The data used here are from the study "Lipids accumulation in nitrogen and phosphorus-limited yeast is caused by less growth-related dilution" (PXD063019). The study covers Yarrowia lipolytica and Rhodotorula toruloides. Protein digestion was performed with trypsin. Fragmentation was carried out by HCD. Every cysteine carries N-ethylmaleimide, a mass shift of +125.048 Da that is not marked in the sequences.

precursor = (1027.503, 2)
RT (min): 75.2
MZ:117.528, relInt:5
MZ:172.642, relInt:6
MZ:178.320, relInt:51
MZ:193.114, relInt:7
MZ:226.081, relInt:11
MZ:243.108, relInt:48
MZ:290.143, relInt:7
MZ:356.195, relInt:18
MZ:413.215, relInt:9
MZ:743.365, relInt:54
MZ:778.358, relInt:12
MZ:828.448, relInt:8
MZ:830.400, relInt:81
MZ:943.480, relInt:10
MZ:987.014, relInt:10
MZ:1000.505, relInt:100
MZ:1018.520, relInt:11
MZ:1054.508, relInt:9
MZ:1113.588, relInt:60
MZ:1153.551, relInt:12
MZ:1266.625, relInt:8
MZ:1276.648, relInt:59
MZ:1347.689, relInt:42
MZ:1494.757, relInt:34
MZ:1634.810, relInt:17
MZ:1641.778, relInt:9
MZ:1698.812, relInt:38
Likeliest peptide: NQIGM(+15.99)FAYLGISPEQVDR
Confidence: 99%
Modifications: oxidation on M5
Calculated mass: 2052.9939 Da
Matched intensity: 84%
Cleavages seen: 12 of 17
Measured neutral mass: 2052.991 Da
Stretches of unproven order: N1-Q2, P13-V16, D17-R18
Annotation:
226.081,b2-17
243.108,b2
290.143,y2
356.195,b3
413.215,b4
743.365,y6
778.358,b7
830.400,y7
943.480,y8
1000.505,y9
1054.508,b9
1113.588,y10
1276.648,y11
1347.689,y12
1494.757,y13
1634.810,y15-64
1641.778,y14
1698.812,y15